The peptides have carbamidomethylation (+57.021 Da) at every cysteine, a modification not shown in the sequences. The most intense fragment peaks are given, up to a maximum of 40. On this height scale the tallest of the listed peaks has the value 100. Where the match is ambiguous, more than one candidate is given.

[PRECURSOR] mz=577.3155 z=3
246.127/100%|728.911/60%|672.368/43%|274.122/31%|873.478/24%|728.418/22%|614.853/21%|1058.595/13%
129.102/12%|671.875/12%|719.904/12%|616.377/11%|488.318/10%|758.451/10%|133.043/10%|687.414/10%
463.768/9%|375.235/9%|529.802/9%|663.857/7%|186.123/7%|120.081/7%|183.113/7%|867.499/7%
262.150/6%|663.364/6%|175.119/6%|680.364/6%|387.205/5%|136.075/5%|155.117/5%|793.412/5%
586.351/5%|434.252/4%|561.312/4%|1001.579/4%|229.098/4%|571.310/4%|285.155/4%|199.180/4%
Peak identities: 175.119 y1 | 262.150 y2 | 375.235 y3 | 488.318 y4 | 616.377 y5 | 687.414 y6 | 758.451 y7 | 873.478 y8 | 1001.579 y9 | 1058.595 y10 | 529.802 y10(2+) | 614.853 y12(2+) | 672.368 y13(2+) | 728.911 y14(2+) | 274.122 b2 | 387.205 b3 | 663.364 y13-18(2+) | 663.857 y13-17(2+) | 719.904 y14-18(2+) | 133.043 a1 | 246.127 a2 | 571.310 precursor-18(3+) | 186.123 int(GK)
Proposed peptide: CILN[+0.9840]GLGKDAAQIISR, fair; else CILNGLGKDAAQIISR selected as M+1, speculative
Deamidation and a 13C precursor both add about 1 Da.

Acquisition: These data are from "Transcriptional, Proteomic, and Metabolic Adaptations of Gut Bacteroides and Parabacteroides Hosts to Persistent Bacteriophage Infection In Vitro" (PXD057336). The study asks how gut Bacteroides and Parabacteroides hosts adapt to persistent phage infection (crAss-like and other phages), allowing phage and host to coexist. Four phage-host pairs were serially co-cultured with phage, or without phage as controls, for 5 days in FAB medium, with 4 biological replicates each. Cell pellets and culture supernatants were collected at mid-log phase on day 5 for proteomics. The sample was digested using trypsin. Spectra were recorded on Orbitrap Exploris 480 using HCD fragmentation.